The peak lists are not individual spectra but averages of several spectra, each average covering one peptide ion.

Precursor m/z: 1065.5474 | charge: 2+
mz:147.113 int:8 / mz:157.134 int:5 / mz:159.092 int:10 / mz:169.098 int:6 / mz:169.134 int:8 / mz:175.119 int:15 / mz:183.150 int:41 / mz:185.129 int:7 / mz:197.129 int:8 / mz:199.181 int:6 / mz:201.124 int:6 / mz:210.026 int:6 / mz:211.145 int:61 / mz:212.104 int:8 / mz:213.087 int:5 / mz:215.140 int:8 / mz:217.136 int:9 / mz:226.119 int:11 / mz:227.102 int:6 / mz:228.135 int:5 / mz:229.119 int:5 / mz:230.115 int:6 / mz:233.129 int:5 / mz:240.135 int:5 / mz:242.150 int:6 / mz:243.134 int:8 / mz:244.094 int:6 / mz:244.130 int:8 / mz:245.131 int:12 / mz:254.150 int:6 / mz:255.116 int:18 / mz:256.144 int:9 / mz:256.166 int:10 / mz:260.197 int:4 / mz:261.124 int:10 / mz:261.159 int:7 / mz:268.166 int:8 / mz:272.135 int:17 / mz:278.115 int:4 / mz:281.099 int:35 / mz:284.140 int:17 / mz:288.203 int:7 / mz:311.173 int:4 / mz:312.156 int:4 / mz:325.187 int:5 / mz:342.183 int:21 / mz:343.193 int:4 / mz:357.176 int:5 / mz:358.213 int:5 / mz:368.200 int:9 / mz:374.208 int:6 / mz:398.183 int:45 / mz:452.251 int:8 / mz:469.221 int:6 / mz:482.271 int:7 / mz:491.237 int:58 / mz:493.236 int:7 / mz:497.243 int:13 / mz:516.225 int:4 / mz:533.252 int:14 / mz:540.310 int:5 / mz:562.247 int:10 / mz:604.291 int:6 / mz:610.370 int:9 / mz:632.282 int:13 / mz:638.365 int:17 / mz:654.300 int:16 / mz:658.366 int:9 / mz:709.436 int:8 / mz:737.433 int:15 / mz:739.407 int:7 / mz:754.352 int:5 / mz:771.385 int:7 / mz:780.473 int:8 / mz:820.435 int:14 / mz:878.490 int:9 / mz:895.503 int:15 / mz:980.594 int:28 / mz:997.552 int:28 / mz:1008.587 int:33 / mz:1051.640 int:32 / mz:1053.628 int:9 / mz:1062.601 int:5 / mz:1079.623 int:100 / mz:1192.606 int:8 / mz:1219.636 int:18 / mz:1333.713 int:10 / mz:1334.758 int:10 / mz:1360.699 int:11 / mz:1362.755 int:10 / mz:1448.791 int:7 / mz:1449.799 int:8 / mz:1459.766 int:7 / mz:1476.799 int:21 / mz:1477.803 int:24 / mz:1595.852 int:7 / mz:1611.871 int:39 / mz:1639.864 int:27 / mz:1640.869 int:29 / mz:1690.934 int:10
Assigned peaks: 281.099 is y2; 491.237 is y4; 654.300 is y5; 272.135 is b2; 482.271 is b4; 638.365 is b6; 737.433 is b7; 895.503 is b9; 1008.587 is b10; 1079.623 is b11; 540.310 is b11^2; 1362.755 is b13; 1476.799 is b14; 1639.864 is b15; 820.435 is b15^2; 1062.601 is b11-NH3; 1459.766 is b14-NH3; 610.370 is a6; 709.436 is a7; 980.594 is a10; 1051.640 is a11; 1334.758 is a13; 1448.791 is a14; 1611.871 is a15; 256.166 is GVV internal; 268.166 is PLG internal; 342.183 is PLM internal; 343.193 is ASIA internal; 374.208 is YPL internal; 398.183 is PWN internal; 469.221 is APWN internal; 771.385 is PWNYPL internal; 159.092 is immonium W; 1449.799 is a14 13C; 1477.803 is b14 13C; 1640.869 is b15 13C
Match: RDPLGVVASIAPWNYPLMM [near certain, 99%]
Modifications: none | Calculated mass: 2129.0802 Da | Cleavages seen: 11 of 18 | Order not fixed by the main ion series: R1-D2, P3-L4, G5-V6, A8-S9, P12-W13, P16-L17

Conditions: Source species: Escherichia coli. Dissociation method: HCD.